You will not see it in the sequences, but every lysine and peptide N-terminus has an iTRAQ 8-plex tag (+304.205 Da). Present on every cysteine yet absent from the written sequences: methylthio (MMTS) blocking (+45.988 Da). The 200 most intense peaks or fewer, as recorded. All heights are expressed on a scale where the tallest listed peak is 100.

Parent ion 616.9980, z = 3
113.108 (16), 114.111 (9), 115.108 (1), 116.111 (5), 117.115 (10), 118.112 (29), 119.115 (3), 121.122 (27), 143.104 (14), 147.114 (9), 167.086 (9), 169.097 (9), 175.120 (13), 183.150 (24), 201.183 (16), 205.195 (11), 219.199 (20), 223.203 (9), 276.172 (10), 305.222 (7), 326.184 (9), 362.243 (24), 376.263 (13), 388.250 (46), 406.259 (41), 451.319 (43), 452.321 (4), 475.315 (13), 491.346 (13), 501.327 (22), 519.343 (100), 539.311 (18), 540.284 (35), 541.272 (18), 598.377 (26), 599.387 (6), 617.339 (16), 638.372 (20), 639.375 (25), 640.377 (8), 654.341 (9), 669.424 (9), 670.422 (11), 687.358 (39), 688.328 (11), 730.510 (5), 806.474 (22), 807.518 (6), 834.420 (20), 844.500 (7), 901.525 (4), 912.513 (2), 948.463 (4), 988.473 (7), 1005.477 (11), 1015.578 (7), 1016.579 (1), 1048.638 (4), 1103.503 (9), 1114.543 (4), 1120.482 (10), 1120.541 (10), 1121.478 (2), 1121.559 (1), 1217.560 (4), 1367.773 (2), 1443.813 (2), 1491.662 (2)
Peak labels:
519.343 b2
406.259 b1
687.358 y5
540.284 y4
118.112 tag reporter
121.122 tag reporter
598.377 b3-H2O
501.327 b2-H2O
834.420 y6
113.108 tag reporter
175.120 y1
491.346 a2
1005.477 y8
276.172 y2
117.115 tag reporter
1103.503 y9-NH3
114.111 tag reporter
844.500 b5
988.473 y8-NH3
1015.578 b7
116.111 tag reporter
901.525 b6
948.463 y7
119.115 tag reporter
115.108 tag reporter
1016.579 b7 iso1
Best hit: TIPIDGNFFTYTR
Probability correct: 99%
Also possible: none in contention
Elemental formula: C79[13C]7H129N20[15N]O24; Bond coverage: 9 of 12; Neutral mass: 1847.972 Da

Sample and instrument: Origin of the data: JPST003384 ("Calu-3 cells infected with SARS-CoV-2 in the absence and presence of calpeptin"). The sample is from Homo sapiens. Recorded for this sample: strain: Calu-3; material: cells. The peptides result from digestion with trypsin. The instrument used was TripleTOF 5600.